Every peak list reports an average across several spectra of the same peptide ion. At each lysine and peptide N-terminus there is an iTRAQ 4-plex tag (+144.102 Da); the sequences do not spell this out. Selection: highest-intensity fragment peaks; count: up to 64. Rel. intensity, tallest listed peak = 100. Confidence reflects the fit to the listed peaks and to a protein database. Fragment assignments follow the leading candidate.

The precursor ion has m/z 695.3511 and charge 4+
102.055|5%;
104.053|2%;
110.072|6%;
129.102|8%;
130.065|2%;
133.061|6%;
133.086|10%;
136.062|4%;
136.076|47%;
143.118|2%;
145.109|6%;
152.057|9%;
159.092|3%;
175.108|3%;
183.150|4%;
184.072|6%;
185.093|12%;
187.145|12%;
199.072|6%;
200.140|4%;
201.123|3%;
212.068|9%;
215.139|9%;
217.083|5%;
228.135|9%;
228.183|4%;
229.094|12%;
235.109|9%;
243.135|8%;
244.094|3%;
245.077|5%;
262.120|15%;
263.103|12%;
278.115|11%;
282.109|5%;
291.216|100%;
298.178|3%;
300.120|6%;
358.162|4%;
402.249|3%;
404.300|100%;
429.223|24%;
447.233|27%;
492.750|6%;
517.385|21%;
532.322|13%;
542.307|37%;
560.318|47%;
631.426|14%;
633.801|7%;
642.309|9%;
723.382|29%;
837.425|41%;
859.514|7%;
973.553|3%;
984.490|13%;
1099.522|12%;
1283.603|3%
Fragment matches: 291.216 (y1 +K) | 404.300 (y2 +I) | 517.385 (y3 +I) | 631.426 (y4 +N) | 859.514 (y6 +NN) | 973.553 (y7 +N) | 447.233 (b3 +TNS) | 560.318 (b4 +I) | 723.382 (b5 +Y) | 837.425 (b6 +N) | 984.490 (b7 +F) | 1099.522 (b8 +D) | 429.223 (b3-H2O) | 542.307 (b4-H2O) | 1283.603 (b10-H2O) | 532.322 (a4) | 187.145 (internal TL-CO) | 199.072 (internal DT-H2O) | 200.140 (internal NI-CO) | 201.123 (internal SI) | 215.139 (internal TL) | 217.083 (internal DT) | 228.135 (internal NI) | 229.094 (internal NN) | 235.109 (internal FD-CO) | 243.135 (internal LE) | 245.077 (internal ED) | 262.120 (internal NF) | 263.103 (internal FD) | 278.115 (internal YN) | 358.162 (internal LED) | 102.055 (immonium E) | 136.076 (immonium Y) | 145.109 (tag ion)
Ranked matches: {"TNSIYNFDTTLEDFNNNNIIK": 0.99}
Modifications: only the fixed ones | Elemental formula: C117[13C]6H188N30[15N]2O41 | Calculated mass: 2777.3752 Da | Share of listed intensity explained: 84%

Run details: Sampled organism(s): Plasmodium falciparum. Spectra were acquired by HCD fragmentation.